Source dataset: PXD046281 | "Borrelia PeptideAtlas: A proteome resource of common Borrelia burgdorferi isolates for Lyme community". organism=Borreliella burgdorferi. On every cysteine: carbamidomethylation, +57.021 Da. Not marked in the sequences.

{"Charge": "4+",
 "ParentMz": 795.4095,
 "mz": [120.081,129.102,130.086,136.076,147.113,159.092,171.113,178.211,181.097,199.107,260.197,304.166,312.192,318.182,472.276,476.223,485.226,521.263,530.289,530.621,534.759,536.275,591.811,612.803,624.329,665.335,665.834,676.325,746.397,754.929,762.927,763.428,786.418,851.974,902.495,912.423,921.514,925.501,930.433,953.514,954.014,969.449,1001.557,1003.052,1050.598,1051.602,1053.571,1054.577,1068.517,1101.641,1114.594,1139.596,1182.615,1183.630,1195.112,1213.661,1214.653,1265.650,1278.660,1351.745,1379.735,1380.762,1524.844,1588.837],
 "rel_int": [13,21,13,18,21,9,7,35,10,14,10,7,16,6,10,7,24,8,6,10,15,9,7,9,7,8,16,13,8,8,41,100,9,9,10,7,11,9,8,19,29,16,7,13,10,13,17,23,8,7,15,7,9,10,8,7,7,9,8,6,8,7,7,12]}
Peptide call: unassigned
Measured neutral mass: 3177.609 Da